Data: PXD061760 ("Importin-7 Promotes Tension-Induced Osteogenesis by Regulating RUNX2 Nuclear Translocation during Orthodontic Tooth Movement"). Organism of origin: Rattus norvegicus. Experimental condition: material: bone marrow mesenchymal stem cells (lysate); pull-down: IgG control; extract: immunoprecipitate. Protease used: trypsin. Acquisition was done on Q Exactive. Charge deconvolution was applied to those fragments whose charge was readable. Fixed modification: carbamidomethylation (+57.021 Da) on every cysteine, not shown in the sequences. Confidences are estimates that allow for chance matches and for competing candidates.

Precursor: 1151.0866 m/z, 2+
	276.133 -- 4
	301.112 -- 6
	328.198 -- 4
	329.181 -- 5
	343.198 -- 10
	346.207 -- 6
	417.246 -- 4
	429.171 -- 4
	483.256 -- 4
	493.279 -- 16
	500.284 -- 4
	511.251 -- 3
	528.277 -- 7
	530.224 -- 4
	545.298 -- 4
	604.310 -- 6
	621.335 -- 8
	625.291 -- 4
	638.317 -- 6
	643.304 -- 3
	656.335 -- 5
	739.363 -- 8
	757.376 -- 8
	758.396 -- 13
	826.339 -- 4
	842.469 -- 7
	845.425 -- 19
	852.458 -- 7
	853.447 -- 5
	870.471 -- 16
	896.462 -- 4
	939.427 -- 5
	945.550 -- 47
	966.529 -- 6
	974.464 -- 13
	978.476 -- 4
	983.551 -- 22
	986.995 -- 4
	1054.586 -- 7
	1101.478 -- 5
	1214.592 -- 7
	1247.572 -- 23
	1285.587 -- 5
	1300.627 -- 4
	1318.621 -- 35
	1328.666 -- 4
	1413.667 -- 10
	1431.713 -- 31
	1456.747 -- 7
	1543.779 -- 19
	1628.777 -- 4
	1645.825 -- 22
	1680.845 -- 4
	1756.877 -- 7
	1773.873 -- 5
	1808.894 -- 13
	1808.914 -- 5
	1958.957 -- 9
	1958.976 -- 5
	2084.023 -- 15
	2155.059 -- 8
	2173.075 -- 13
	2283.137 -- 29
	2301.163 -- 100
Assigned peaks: 276.133 internal QF | 301.112 internal DGQ | 328.198 y3-H2O | 329.181 y3-NH3 | 343.198 b3 | 346.207 y3 | 429.171 internal DGQQ | 493.279 y4 | 500.284 a5 | 511.251 b5-NH3 | 528.277 b5 | 604.310 y5-NH3 | 621.335 y5 | 638.317 b6-H2O | 656.335 b6 | 739.363 b7-H2O | 757.376 b7 | 758.396 y6 | 842.469 a8 | 845.425 y7 | 852.458 b8-H2O | 853.447 b8-NH3 | 870.471 b8 | 966.529 b9-NH3 | 974.464 y8 | 978.476 b17++ | 983.551 b9 | 1054.586 b10 | 1247.572 y10 | 1318.621 y11 | 1431.713 y12 | 1456.747 b13 | 1543.779 b14 | 1645.825 y14 | 1680.845 b15 | 1756.877 y15-NH3 | 1773.873 y15 | 1808.894 b16 | 1958.976 y17 | 2084.023 b18 | 2155.059 b19 | 2173.075 y19 | 2301.163 parent
Possible peptides:
1) KVDGQQTIIACIESHQFQAK | 99%
Modifications: only the fixed ones | Formula: C99H161N29O32S | Monoisotopic mass: 2300.1583 Da | Backbone bonds with an ion: 16 of 19 | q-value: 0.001 | Protein match: F-actin-capping protein subunit alpha-2 (Capza2, Q3T1K5) | Species: Rattus norvegicus | Neutral mass: 2300.159 Da